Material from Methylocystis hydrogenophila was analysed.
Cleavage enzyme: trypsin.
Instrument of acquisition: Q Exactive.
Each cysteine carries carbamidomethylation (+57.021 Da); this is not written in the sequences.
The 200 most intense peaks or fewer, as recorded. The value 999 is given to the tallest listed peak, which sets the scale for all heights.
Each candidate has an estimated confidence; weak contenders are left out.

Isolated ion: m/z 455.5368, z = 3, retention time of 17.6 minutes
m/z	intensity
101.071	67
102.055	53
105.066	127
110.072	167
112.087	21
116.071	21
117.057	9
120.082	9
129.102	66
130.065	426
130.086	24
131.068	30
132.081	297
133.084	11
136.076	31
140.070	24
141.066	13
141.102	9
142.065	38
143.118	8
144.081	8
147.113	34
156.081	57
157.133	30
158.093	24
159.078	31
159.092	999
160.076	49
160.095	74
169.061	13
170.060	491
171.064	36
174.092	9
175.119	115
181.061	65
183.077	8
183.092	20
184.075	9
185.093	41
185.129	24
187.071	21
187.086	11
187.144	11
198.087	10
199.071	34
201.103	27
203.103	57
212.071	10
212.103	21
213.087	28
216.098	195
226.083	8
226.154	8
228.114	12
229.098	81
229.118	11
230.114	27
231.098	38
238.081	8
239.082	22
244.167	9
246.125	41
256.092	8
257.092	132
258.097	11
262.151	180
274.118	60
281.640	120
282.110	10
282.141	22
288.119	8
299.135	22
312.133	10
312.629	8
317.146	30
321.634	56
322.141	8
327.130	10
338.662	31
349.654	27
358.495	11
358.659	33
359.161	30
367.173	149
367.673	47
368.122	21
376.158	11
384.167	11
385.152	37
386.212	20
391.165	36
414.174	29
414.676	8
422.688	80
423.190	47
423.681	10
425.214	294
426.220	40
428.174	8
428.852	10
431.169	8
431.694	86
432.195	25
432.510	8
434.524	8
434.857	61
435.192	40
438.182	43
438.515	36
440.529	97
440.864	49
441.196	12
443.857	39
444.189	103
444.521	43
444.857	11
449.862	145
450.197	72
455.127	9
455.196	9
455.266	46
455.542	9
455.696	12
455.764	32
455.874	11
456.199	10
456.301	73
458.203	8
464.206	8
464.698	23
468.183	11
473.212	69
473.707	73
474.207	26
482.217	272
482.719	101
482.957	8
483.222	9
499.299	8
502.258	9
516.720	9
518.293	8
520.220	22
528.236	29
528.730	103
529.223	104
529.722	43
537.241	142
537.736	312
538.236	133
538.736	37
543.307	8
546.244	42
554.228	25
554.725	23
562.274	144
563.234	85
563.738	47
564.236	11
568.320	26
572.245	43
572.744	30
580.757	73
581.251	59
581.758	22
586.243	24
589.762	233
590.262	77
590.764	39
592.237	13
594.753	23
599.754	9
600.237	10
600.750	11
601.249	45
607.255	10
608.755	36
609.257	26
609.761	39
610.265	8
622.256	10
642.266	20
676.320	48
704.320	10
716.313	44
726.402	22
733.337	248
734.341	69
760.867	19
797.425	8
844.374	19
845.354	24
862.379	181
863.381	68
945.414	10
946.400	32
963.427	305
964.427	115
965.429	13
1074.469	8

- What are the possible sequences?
  WSQTEGNHYSR, confident, 99%

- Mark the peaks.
  101.07 -> imm. Q, 102.06 -> imm. E, 110.07 -> imm. H, 112.09 -> imm. R-17, 136.08 -> imm. Y, 158.09 -> y1-17, 159.08 -> int EG-28, 159.09 -> imm. W, 160.10 -> imm. W iso1, 169.06 -> int EG-18, 175.12 -> y1, 187.07 -> int EG, 198.09 -> int SQ-18, 203.10 -> int TE-28, 212.10 -> int QT-18, 213.09 -> int TE-18, 216.10 -> int SQ, 230.11 -> int QT, 231.10 -> int TE, 246.13 -> a2, 262.15 -> y2, 274.12 -> b2, 281.64 -> y4^2, 282.14 -> y4^2 iso1, 288.12 -> int TEG, 299.14 -> int SQT-18, 317.15 -> int SQT, 338.66 -> y5^2, 358.66 -> y6-17^2, 359.16 -> y6-17^2 iso1, 367.17 -> y6^2, 367.67 -> y6^2 iso1, 384.17 -> b3-18, 385.15 -> b3-17, 422.69 -> y7-18^2, 423.19 -> y7-18^2 iso1, 425.21 -> y3, 426.22 -> y3 iso1, 431.69 -> y7^2, 432.20 -> y7^2 iso1, 449.86 -> precursor-17^3, 450.20 -> precursor-17^3 iso1, 473.21 -> y8-18^2, 473.71 -> y8-17^2, 474.21 -> y8-17^2 iso1, 482.22 -> y8^2, 482.72 -> y8^2 iso1, 483.22 -> y8^2 iso2, 537.24 -> y9-18^2, 537.74 -> y9-17^2, 538.24 -> y9-17^2 iso1, 538.74 -> y9-17^2 iso2, 546.24 -> y9^2, 562.27 -> y4, 580.76 -> y10-18^2, 581.25 -> y10-17^2, 581.76 -> y10-17^2 iso1, 589.76 -> y10^2, 590.26 -> y10^2 iso1, 590.76 -> y10^2 iso2, 676.32 -> y5, 716.31 -> y6-17, 733.34 -> y6, 734.34 -> y6 iso1, 844.37 -> y7-18, 845.35 -> y7-17, 862.38 -> y7, 863.38 -> y7 iso1, 945.41 -> y8-18, 946.40 -> y8-17, 963.43 -> y8, 964.43 -> y8 iso1, 965.43 -> y8 iso2, 1074.47 -> y9-17

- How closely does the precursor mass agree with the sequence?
  The calculated m/z comes out at 455.5375, for an error of -1.4 ppm.

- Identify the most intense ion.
  The signal at m/z 159.092 corresponds to imm. W, namely the immonium ion of tryptophan.

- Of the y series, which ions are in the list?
  y1, y2, y3, y4, y5, y6, y7, y8, y9 and y10.

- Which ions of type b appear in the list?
  b2.